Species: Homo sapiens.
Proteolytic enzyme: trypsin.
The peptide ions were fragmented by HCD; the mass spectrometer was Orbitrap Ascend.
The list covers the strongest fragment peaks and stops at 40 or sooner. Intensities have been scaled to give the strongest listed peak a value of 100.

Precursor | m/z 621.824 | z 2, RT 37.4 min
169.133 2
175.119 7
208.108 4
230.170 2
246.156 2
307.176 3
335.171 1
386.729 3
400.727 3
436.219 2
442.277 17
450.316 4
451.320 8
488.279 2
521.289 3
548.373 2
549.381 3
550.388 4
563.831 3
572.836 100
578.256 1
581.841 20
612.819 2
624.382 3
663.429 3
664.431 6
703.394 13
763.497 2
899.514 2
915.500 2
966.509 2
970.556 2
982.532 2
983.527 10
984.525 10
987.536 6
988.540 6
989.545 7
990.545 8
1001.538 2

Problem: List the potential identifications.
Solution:
1) (+304.21)-SELS(+79.97)PVAR: 99%

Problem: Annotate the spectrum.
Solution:
y1 175.119
y2 246.156
y4 442.277
b2 521.289
parent-H3PO4²⁺ 572.836
parent-H2O²⁺ 612.819
y6-H3PO4 624.382
b4-H3PO4 703.394
b6-H3PO4 899.514
b7-H3PO4 970.556